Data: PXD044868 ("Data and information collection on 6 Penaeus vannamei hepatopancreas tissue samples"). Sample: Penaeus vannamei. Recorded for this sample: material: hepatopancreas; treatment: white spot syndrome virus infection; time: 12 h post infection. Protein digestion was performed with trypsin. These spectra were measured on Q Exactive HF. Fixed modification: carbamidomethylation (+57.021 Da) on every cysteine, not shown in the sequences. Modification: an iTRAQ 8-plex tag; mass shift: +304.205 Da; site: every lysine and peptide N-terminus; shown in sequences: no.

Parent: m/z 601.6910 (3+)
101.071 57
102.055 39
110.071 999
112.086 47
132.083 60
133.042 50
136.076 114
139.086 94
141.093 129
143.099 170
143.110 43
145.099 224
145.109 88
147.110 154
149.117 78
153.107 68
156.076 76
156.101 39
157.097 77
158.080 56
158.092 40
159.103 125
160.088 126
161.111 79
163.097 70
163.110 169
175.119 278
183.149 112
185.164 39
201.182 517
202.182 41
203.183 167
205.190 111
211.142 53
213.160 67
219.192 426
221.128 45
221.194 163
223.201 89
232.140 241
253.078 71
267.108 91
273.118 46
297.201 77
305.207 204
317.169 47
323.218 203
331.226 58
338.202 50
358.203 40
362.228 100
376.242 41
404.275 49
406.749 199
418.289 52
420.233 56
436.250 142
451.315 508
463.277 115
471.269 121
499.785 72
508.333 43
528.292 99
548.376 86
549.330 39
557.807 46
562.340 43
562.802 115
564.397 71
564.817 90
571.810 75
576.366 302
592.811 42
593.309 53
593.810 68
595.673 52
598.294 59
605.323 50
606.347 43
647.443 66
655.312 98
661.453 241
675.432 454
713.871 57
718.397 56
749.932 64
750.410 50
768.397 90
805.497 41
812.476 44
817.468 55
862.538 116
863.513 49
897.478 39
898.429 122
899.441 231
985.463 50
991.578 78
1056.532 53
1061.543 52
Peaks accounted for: E immonium (102.055), H immonium (110.071), y3 2+ (331.226), b1 (362.228), b5 2+ (406.749), y1 (451.315), b2 (463.277), b6 2+ (471.269), b7 2+ (499.785), b8 2+ (528.292), a3 (548.376), b9-H2O 2+ (562.802), y2 (564.397), y8 2+ (564.817), b9 2+ (571.810), b3 (576.366), y3 (661.453), b4 (675.432), y5 (805.497), y6 (862.538), y7 (991.578)
Candidates, best first:
1) GTLVHEGGSPIK (99%)
Modified residues: only the fixed ones; Formula: C66[13C]14H135N21[15N]2O23; Share of listed intensity explained: 35%; Cleavages seen: 11 of 11; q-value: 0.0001; Protein: Succinyl-CoA:3-ketoacid-coenzyme A transferase (C7M84_012524, A0A423U9Z2)